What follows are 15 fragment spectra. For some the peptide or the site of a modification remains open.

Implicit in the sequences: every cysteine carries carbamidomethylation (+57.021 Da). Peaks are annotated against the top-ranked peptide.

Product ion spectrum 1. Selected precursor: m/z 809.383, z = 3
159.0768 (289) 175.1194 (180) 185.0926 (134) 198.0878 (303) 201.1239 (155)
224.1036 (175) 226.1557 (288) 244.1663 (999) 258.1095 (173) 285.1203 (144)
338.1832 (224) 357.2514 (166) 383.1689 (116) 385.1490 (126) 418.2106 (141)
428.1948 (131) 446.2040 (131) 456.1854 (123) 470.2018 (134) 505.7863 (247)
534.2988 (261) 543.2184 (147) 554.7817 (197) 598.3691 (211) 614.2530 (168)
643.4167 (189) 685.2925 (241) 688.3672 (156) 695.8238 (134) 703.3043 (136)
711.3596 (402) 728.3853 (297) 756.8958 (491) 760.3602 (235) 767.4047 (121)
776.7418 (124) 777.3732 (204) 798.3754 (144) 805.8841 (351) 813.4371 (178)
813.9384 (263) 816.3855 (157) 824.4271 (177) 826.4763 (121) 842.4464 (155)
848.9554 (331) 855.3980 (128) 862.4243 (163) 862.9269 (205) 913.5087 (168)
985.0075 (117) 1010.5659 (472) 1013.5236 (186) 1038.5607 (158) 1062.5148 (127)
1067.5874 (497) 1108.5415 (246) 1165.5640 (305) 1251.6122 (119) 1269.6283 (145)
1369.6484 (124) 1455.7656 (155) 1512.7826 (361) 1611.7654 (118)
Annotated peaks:
* 244.1663 = y2
* 357.2514 = y3
* 643.4167 = y6
* 1108.5415 = y11
* 554.7817 = y11^2
* 1165.5640 = y12
* 1369.6484 = y14
* 777.3732 = y16^2
* 805.8841 = y17^2
* 862.4243 = y18^2
* 1062.5148 = y24^2
* 159.0768 = b2
* 703.3043 = b10
* 816.3855 = b11
* 226.1557 = y2-H2O
* 826.4763 = y9-H3PO4
* 913.5087 = y10-H3PO4
* 1010.5659 = y11-H3PO4
* 505.7863 = y11-H3PO4^2
* 1067.5874 = y12-H3PO4
* 534.2988 = y12-H3PO4^2
* 1455.7656 = y16-H3PO4
* 728.3853 = y16-H3PO4^2
* 1512.7826 = y17-H3PO4
* 756.8958 = y17-H3PO4^2
* 813.4371 = y18-H3PO4^2
* 848.9554 = y19-H3PO4^2
* 985.0075 = y23-H3PO4^2
* 1013.5236 = y24-H3PO4^2
* 198.0878 = b3-H2O
* 285.1203 = b4-H2O
* 456.1854 = b7-H2O
* 543.2184 = b8-H2O
* 614.2530 = b9-H2O
* 685.2925 = b10-H2O
* 798.3754 = b11-H2O
* 855.3980 = b12-H2O
* 185.0926 = int PS
* 446.2040 = int PSGFG
* 813.9384 = y18-H3PO4^2 M+1
* 862.9269 = y18^2 M+1
Shortlist:
1. ASGSGGGSAALGPSGFGPSGGS(ph)GTKLPK, 85%
2. ASGSGGGSAALGPSGFGPS(ph)GGSGTKLPK, 10%
Modified residues: phosphorylation on S22 | Share of listed intensity explained: 72% | Backbone bonds with an ion: 11 of 27

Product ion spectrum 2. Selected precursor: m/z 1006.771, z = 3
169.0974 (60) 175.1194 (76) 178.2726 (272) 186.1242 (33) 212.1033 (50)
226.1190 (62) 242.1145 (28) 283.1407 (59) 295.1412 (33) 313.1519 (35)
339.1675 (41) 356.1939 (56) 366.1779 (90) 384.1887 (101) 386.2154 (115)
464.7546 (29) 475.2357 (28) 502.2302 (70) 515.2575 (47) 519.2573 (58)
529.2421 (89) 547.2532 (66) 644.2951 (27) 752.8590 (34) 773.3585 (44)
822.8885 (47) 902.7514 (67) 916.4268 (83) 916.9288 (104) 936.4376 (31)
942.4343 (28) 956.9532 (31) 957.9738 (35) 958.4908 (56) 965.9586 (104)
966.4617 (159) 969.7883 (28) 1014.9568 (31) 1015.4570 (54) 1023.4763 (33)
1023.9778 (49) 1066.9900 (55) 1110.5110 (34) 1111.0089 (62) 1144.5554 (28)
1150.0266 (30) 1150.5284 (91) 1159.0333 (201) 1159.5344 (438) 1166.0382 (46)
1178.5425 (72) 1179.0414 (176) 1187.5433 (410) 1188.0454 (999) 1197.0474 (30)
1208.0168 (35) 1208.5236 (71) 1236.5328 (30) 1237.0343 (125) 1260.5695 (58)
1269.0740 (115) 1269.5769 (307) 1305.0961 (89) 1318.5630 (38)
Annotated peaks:
* 175.1194 = y1
* 386.2154 = y3
* 515.2575 = y4
* 644.2951 = y5
* 464.7546 = y7^2
* 1144.5554 = y9
* 1014.9568 = y17^2
* 1208.0168 = y21^2
* 1236.5328 = y22^2
* 313.1519 = b4
* 384.1887 = b5
* 547.2532 = b6
* 822.8885 = y14-NH3^2
* 916.4268 = y16-H3PO4^2
* 965.9586 = y17-H3PO4^2
* 1023.4763 = y18-H3PO4^2
* 1066.9900 = y19-H3PO4^2
* 1110.5110 = y20-H3PO4^2
* 1159.0333 = y21-H3PO4^2
* 1187.5433 = y22-H3PO4^2
* 1269.0740 = y23-H3PO4^2
* 295.1412 = b4-H2O
* 366.1779 = b5-H2O
* 529.2421 = b6-H2O
* 356.1939 = a5
* 519.2573 = a6
* 169.0974 = int PA
* 212.1033 = int PN
* 226.1190 = int GPA
* 242.1145 = int GPS
* 283.1407 = int GGPA
* 916.9288 = y16-H3PO4^2 M+1
* 966.4617 = y17-H3PO4^2 M+1
* 1015.4570 = y17^2 M+1
* 1023.9778 = y18-H3PO4^2 M+1
* 1111.0089 = y20-H3PO4^2 M+1
* 1159.5344 = y21-H3PO4^2 M+1
* 1188.0454 = y22-H3PO4^2 M+1
* 1208.5236 = y21^2 M+1
* 1269.5769 = y23-H3PO4^2 M+1
Shortlist:
1. TGGPAYGPSSDVS(ph)TASETESEKREEPNR, 30%
2. TGGPAYGPSSDVSTAS(ph)ETESEKREEPNR, 25%
3. TGGPAYGPSSDVSTASETES(ph)EKREEPNR, 15%
4. TGGPAYGPSSDVST(ph)ASETESEKREEPNR, 15%

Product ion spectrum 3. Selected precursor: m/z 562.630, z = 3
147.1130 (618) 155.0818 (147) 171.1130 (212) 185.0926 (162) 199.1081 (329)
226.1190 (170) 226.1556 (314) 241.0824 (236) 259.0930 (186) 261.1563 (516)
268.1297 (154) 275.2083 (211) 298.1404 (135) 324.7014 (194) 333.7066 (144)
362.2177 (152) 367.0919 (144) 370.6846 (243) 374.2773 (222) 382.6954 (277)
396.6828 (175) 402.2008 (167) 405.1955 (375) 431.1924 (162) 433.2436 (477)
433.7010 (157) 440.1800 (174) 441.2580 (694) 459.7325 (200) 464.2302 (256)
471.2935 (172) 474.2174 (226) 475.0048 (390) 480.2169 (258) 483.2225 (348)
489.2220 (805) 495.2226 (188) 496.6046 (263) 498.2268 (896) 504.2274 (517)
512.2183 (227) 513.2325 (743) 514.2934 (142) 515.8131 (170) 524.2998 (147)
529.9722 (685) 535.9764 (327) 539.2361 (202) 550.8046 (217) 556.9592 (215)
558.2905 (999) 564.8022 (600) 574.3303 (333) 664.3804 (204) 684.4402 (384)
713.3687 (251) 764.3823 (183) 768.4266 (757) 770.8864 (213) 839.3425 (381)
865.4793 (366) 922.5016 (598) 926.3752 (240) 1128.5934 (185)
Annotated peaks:
* 147.1130 = y1
* 261.1563 = y2
* 558.2905 = y5
* 768.4266 = y7
* 865.4793 = y8
* 433.2436 = y8^2
* 922.5016 = y9
* 574.3303 = y11^2
* 539.2361 = b4
* 764.3823 = b6
* 382.6954 = b6^2
* 459.7325 = b8^2
* 1128.5934 = b10
* 564.8022 = b10^2
* 713.3687 = b13^2
* 770.8864 = y14-NH3^2
* 441.2580 = b4-H3PO4
* 333.7066 = b6-H3PO4^2
* 362.2177 = b7-H3PO4^2
* 402.2008 = b7-H2O^2
* 515.8131 = b10-H3PO4^2
* 664.3804 = b13-H3PO4^2
* 529.9722 = parent-H3PO4^3
* 556.9592 = parent-NH3^3
* 155.0818 = int GP
* 226.1556 = int PK
* 298.1404 = int PAE
Shortlist:
1. KRSS(ph)PKGPPLPAENK, 80%
2. KRS(ph)SPKGPPLPAENK, 15%

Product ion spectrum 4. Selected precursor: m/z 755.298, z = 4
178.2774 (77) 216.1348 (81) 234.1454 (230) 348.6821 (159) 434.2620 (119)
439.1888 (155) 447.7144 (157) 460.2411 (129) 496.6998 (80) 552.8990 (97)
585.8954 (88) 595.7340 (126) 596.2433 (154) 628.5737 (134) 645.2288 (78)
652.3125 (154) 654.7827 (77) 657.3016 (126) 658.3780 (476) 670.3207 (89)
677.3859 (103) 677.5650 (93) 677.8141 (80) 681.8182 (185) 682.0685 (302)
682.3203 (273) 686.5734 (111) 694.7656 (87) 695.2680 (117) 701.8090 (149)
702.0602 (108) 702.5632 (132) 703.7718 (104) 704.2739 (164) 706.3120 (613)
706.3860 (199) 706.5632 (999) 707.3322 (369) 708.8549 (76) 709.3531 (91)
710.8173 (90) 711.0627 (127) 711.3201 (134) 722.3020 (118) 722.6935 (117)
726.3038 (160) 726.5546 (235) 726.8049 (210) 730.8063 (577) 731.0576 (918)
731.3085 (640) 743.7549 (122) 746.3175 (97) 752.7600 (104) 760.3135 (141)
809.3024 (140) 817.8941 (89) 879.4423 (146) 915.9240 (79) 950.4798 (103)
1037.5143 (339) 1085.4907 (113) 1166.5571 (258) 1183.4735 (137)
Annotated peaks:
* 234.1454 = y2
* 434.2620 = y4
* 677.3859 = y6
* 879.4423 = y8
* 950.4798 = y9
* 1037.5143 = y10
* 1166.5571 = y11
* 652.3125 = y12^2
* 708.8549 = y13^2
* 645.2288 = y22^4
* 216.1348 = y2-H2O
* 915.9240 = y17-H3PO4^2
* 348.6821 = b6-H3PO4^2
* 439.1888 = b7-H3PO4^2
* 496.6998 = b8-H3PO4^2
* 752.7600 = b12-H3PO4^2
* 809.3024 = b13-H3PO4^2
* 730.8063 = parent-H3PO4^4
* 709.3531 = y13^2 M+1
* 731.0576 = parent-H3PO4^4 M+1
* 731.3085 = parent-H3PO4^4 M+2
Shortlist:
1. RQRGS(ph)ET(ph)DTDS(ph)EIHESASDKDSLSK, 70%
2. RQRGS(ph)ET(ph)DT(ph)DSEIHESASDKDSLSK, 30%

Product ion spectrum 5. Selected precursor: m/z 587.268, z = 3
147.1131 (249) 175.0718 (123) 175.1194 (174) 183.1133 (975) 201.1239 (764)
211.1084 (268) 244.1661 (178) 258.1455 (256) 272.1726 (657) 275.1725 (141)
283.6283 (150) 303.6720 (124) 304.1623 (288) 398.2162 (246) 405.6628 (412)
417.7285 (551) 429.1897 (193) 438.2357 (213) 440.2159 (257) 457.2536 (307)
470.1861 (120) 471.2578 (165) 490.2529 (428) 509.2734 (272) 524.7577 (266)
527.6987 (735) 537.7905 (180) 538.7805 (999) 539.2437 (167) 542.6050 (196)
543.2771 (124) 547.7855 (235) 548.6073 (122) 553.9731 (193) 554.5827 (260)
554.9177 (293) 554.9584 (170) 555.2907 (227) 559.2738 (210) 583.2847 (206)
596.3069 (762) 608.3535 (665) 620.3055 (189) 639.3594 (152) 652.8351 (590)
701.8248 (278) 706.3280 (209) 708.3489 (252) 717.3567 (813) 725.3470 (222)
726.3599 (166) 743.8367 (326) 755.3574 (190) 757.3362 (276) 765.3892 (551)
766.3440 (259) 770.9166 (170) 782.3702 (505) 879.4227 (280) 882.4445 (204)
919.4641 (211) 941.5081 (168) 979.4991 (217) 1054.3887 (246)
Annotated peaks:
* 147.1131 = y1
* 275.1725 = y2
* 438.2357 = y3
* 509.2734 = y4
* 596.3069 = y5
* 725.3470 = y6
* 782.3702 = y7
* 879.4227 = y8
* 440.2159 = y8^2
* 701.8248 = y12^2
* 766.3440 = y13^2
* 258.1455 = y2-NH3
* 652.8351 = y12-H3PO4^2
* 717.3567 = y13-H3PO4^2
* 757.3362 = y13-H2O^2
* 211.1084 = b2-H2O
* 583.2847 = b5-H2O
* 201.1239 = a2
* 726.3599 = y6 M+1
Shortlist:
1. EVESRLS(ph)PGESAYQK, 85%
2. EVES(ph)RLSPGESAYQK, 10%
Modified residues: phosphorylation on S7 | Share of listed intensity explained: 34% | Backbone bonds with an ion: 10 of 14

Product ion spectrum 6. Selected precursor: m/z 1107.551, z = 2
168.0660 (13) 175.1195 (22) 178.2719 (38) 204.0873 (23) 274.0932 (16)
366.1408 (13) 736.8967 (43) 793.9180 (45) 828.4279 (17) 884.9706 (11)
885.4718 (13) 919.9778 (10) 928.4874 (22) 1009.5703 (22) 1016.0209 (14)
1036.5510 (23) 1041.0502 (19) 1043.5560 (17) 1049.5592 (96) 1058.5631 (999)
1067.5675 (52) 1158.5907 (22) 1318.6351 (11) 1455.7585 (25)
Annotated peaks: no assignments
Shortlist: no confident match

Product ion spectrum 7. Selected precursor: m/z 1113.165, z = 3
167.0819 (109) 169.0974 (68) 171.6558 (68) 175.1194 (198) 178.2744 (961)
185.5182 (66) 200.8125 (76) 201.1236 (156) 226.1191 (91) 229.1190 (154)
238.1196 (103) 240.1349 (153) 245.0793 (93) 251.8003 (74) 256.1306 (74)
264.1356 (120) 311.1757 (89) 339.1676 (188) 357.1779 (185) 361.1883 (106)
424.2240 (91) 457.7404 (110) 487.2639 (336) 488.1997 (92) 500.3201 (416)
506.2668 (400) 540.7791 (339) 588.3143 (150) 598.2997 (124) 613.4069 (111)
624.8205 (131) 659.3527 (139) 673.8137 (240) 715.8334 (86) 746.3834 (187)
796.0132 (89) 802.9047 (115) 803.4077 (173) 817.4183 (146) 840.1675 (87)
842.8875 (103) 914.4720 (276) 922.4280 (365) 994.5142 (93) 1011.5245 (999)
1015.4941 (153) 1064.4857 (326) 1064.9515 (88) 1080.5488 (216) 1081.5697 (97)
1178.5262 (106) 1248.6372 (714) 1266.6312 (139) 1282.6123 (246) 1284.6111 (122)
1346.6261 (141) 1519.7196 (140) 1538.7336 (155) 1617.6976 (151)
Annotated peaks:
* 175.1194 = y1
* 487.2639 = y4
* 588.3143 = y5
* 659.3527 = y6
* 746.3834 = y7
* 817.4183 = y8
* 914.4720 = y9
* 457.7404 = y9^2
* 1011.5245 = y10
* 506.2668 = y10^2
* 1178.5262 = y11
* 1346.6261 = y13
* 673.8137 = y13^2
* 229.1190 = b2
* 488.1997 = b5
* 922.4280 = b9
* 1080.5488 = y11-H3PO4
* 540.7791 = y11-H3PO4^2
* 1248.6372 = y13-H3PO4
* 624.8205 = y13-H3PO4^2
* 802.9047 = y17-H3PO4^2
* 842.8875 = y17-H2O^2
* 1284.6111 = y26-H3PO4^2
* 1282.6123 = b13-H3PO4
* 1617.6976 = b16-H2O
* 201.1236 = a2
* 169.0974 = int PA
* 238.1196 = int PGT-H2O
* 256.1306 = int PGT
* 357.1779 = int TPSA
* 424.2240 = int PPASA
* 803.4077 = y17-H3PO4^2 M+1
* 1081.5697 = y11-H3PO4 M+1
Shortlist:
1. VESGDPSLHPPPS(ph)PGTPSATPAS(ph)PPASATPSQR, 65%
2. VESGDPSLHPPPSPGT(ph)PSATPAS(ph)PPASATPSQR, 15%
3. VESGDPSLHPPPSPGTPS(ph)ATPAS(ph)PPASATPSQR, 10%
4. VESGDPSLHPPPSPGTPSAT(ph)PAS(ph)PPASATPSQR, 10%

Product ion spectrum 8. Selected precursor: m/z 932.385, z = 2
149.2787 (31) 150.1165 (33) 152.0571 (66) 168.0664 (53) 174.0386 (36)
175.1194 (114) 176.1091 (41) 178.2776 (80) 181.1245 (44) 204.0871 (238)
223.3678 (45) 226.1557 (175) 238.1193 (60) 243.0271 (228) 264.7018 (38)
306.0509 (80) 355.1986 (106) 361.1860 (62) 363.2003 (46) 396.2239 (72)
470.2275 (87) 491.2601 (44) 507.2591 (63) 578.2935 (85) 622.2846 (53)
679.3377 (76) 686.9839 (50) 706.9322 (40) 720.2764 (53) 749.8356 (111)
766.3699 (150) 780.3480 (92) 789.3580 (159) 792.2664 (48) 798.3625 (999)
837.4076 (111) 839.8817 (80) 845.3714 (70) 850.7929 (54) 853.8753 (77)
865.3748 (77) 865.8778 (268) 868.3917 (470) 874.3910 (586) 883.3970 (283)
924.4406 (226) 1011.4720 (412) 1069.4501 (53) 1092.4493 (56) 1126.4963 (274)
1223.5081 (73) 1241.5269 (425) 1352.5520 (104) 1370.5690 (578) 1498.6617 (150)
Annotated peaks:
* 175.1194 = y1
* 363.2003 = y3
* 491.2601 = y4
* 578.2935 = y5
* 679.3377 = y6
* 766.3699 = y7
* 837.4076 = y8
* 924.4406 = y9
* 1011.4720 = y10
* 1126.4963 = y11
* 1241.5269 = y12
* 1370.5690 = y13
* 1498.6617 = y14
* 749.8356 = y14^2
* 798.3625 = y15^2
* 1223.5081 = y12-H2O
* 1352.5520 = y13-H2O
* 789.3580 = y15-H2O^2
* 839.8817 = y16-H3PO4^2
* 396.2239 = b4-H3PO4
* 883.3970 = parent-H3PO4^2
* 226.1557 = int PK
* 355.1986 = int PKE
* 470.2275 = int PKED
Shortlist:
1. ST(ph)PKEDDSSASTSQSTR, 85%
2. S(ph)TPKEDDSSASTSQSTR, 15%
Modified residues: phosphorylation on T2 | Share of listed intensity explained: 60% | Backbone bonds with an ion: 14 of 16

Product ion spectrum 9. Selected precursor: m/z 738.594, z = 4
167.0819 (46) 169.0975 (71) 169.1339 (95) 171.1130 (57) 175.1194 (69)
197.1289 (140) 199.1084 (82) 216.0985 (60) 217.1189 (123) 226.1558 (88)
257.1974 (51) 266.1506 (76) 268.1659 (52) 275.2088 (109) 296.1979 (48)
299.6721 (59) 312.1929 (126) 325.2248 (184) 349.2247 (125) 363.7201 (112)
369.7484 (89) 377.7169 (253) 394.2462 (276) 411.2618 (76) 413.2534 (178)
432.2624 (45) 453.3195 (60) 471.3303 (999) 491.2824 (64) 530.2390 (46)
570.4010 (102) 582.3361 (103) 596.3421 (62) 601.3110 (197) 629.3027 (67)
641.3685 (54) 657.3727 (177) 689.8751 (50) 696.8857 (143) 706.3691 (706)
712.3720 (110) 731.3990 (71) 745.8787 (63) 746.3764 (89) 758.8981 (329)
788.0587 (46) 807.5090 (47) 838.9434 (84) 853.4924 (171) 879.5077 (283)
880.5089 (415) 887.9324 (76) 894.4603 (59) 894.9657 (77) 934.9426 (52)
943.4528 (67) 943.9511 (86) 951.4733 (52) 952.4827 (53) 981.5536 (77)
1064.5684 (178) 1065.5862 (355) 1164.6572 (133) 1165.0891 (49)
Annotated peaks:
* 275.2088 = y2
* 471.3303 = y4
* 570.4010 = y5
* 369.7484 = y7^2
* 745.8787 = y13^2
* 226.1558 = b2
* 394.2462 = b4
* 951.4733 = b9
* 257.1974 = y2-H2O
* 453.3195 = y4-H2O
* 807.5090 = y8-H3PO4
* 696.8857 = y13-H3PO4^2
* 887.9324 = y16-H3PO4^2
* 657.3727 = b7-H3PO4
* 377.7169 = b8-H3PO4^2
* 853.4924 = b9-H3PO4
* 981.5536 = b10-H3PO4
* 266.1506 = int PPA
* 268.1659 = int PAV
* 296.1979 = int VPV
* 325.2248 = int PVK
* 746.3764 = y13^2 M+1
* 952.4827 = b9 M+1
Shortlist:
1. KPPAPPS(ph)PVQSQS(ph)PSTNWS(ph)PAVPVKK, 40%
2. KPPAPPS(ph)PVQSQS(ph)PS(ph)TNWSPAVPVKK, 25%
3. KPPAPPS(ph)PVQSQS(ph)PST(ph)NWSPAVPVKK, 15%
4. KPPAPPS(ph)PVQS(ph)QSPSTNWS(ph)PAVPVKK, 10%

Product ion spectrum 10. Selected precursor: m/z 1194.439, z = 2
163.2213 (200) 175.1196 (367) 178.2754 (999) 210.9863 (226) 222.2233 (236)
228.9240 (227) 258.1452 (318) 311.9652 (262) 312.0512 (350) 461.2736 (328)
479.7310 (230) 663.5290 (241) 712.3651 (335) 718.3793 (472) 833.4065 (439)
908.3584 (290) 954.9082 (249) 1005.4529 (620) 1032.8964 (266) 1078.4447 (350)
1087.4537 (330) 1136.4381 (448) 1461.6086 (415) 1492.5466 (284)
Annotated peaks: no assignments
Shortlist: no confident match

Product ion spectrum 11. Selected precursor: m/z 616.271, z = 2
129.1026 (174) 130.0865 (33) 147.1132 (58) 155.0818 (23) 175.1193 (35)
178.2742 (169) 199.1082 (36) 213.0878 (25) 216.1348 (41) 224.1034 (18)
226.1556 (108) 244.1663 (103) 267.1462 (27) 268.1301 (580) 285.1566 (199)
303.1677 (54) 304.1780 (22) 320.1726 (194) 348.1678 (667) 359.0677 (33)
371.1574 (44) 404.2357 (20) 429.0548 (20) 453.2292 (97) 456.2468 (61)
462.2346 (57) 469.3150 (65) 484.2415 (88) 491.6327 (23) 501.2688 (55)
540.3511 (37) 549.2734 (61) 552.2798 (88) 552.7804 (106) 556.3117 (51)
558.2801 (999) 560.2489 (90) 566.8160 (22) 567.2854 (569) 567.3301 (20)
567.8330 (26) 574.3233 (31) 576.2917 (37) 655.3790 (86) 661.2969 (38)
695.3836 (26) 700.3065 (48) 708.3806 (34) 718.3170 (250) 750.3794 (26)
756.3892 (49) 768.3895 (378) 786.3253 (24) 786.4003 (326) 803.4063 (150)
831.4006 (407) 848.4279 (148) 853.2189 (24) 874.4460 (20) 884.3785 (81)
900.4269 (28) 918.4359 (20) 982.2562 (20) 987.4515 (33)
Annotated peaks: no assignments
Shortlist: unassigned

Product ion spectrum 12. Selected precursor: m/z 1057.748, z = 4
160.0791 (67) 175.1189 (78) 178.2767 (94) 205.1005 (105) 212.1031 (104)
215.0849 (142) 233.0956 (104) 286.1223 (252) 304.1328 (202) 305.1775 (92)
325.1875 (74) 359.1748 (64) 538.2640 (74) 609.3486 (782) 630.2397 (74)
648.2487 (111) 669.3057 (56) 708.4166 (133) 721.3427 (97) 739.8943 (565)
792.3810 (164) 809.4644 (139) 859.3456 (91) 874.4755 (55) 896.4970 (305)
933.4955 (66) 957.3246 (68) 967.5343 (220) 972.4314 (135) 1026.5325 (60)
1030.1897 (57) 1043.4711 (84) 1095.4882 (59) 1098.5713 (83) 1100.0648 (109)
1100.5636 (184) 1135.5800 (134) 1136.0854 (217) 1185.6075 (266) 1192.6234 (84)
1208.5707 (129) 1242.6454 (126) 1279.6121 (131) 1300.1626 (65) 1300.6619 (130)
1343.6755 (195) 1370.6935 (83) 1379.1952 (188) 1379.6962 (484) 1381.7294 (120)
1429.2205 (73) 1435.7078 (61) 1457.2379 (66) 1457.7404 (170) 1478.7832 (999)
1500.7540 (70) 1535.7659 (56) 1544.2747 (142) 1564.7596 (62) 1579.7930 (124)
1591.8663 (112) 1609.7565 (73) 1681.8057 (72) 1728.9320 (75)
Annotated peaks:
* 175.1189 = y1
* 609.3486 = y5
* 305.1775 = y5^2
* 708.4166 = y6
* 809.4644 = y7
* 896.4970 = y8
* 967.5343 = y9
* 1098.5713 = y10
* 1185.6075 = y11
* 1381.7294 = y13
* 1478.7832 = y14
* 739.8943 = y14^2
* 1591.8663 = y15
* 1728.9320 = y16
* 933.4955 = y17^2
* 1026.5325 = y19^2
* 1100.0648 = y20^2
* 1135.5800 = y21^2
* 1242.6454 = y23^2
* 1300.1626 = y24^2
* 1343.6755 = y25^2
* 1379.1952 = y26^2
* 1457.2379 = y28^2
* 1500.7540 = y29^2
* 1544.2747 = y30^2
* 1579.7930 = y31^2
* 233.0956 = b2
* 304.1328 = b3
* 957.3246 = b9
* 1370.6935 = y26-NH3^2
* 1535.7659 = y30-NH3^2
* 215.0849 = b2-H2O
* 286.1223 = b3-H2O
* 648.2487 = b7-H3PO4
* 859.3456 = b9-H3PO4
* 972.4314 = b10-H3PO4
* 1043.4711 = b11-H3PO4
* 205.1005 = a2
* 212.1031 = int PN
* 325.1875 = int PNI
* 1100.5636 = y20^2 M+1
* 1136.0854 = y21^2 M+1
* 1300.6619 = y24^2 M+1
* 1379.6962 = y26^2 M+1
* 1457.7404 = y28^2 M+1
Shortlist:
1. MTAMGSS(ph)PNIASSGVASDTIAFGEHHLPPVSMASTVPHSLR, 75%
2. MTAMGS(ph)SPNIASSGVASDTIAFGEHHLPPVSMASTVPHSLR, 20%

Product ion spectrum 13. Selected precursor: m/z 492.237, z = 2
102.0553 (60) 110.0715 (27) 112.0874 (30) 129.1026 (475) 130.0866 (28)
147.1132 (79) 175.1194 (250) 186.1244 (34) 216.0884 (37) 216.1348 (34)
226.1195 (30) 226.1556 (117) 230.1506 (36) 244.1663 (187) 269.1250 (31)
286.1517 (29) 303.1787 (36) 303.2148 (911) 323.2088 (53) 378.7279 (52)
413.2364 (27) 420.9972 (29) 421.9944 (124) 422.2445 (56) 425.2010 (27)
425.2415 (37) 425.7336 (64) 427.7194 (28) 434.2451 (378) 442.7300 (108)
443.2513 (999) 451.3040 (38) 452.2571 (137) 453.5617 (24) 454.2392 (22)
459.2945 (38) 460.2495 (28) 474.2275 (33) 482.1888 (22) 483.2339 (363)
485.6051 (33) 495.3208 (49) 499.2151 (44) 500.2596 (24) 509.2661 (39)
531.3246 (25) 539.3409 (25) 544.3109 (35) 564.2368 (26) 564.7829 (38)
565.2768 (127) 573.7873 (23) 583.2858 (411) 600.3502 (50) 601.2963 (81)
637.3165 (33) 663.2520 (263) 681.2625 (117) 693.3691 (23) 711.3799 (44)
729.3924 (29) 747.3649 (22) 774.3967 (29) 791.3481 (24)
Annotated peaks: no assignments
Shortlist: not identified

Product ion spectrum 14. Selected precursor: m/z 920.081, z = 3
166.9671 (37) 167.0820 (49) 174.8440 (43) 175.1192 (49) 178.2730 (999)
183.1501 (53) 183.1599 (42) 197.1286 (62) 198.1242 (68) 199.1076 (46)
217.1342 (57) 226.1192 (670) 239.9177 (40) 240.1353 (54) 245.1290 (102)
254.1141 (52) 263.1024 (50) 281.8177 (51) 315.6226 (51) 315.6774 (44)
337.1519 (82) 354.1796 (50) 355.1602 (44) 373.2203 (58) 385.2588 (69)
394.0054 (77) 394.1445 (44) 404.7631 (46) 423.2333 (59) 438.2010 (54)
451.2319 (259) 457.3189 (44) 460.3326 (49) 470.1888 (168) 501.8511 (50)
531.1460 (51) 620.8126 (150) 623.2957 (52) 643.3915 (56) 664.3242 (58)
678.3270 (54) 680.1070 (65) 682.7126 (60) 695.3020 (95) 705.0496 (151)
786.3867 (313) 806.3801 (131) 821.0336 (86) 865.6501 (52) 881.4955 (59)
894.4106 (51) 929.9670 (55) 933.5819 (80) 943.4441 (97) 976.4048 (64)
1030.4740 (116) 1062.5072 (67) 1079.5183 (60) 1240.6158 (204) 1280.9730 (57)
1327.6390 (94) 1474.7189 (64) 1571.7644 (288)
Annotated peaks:
* 175.1192 = y1
* 373.2203 = y3
* 678.3270 = y6
* 806.3801 = y7
* 943.4441 = y8
* 1030.4740 = y9
* 1240.6158 = y11
* 620.8126 = y11^2
* 1327.6390 = y12
* 664.3242 = y12^2
* 1474.7189 = y13
* 1571.7644 = y14
* 786.3867 = y14^2
* 167.0820 = b2-H3PO4
* 254.1141 = b3-H3PO4
* 355.1602 = b4-H3PO4
* 470.1888 = b5-H3PO4
* 976.4048 = b9-H3PO4
* 394.1445 = int FDM
Shortlist:
1. S(ph)PSTDIFDMIPFSPISHQSSMPTR, 95%
Modified residues: phosphorylation on S1 | Share of listed intensity explained: 32% | Backbone bonds with an ion: 10 of 23

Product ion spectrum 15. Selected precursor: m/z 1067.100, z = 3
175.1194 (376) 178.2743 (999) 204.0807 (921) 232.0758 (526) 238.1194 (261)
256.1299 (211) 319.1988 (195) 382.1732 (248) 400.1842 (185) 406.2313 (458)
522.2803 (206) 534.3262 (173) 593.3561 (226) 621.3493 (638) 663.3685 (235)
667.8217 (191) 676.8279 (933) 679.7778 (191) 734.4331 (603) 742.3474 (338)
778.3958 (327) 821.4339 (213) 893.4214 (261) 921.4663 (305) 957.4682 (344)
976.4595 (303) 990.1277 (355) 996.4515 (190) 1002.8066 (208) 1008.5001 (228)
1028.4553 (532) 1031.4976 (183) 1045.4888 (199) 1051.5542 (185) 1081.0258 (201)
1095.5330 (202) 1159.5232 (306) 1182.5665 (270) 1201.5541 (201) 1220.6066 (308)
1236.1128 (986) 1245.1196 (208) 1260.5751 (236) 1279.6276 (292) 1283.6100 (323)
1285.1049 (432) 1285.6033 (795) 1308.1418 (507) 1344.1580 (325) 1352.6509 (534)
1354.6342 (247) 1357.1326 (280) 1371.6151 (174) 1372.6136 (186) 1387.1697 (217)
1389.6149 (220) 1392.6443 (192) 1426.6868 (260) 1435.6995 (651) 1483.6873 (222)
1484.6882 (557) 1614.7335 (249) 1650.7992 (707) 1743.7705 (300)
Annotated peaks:
* 319.1988 = y3
* 406.2313 = y4
* 534.3262 = y5
* 663.3685 = y6
* 778.3958 = y7
* 893.4214 = y8
* 522.2803 = b4
* 621.3493 = b5
* 734.4331 = b6
* 1051.5542 = b9
* 1352.6509 = b12
* 676.8279 = b12^2
* 1483.6873 = b13
* 742.3474 = b13^2
* 1614.7335 = b14
* 1743.7705 = b15
* 976.4595 = y9-H3PO4
* 679.7778 = y12-H3PO4^2
* 667.8217 = b12-H2O^2
* 593.3561 = a5
Shortlist:
1. KQQHVISTEEGDMMETNS(ph)T(ph)DDEKSTAK, 70%
2. KQQHVISTEEGDMMET(ph)NST(ph)DDEKSTAK, 20%
3. KQQHVISTEEGDMMET(ph)NS(ph)TDDEKSTAK, 10%

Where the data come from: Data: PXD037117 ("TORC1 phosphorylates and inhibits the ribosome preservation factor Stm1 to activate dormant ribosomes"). The study covers Saccharomyces cerevisiae and Homo sapiens. Measured on Orbitrap Fusion Lumos.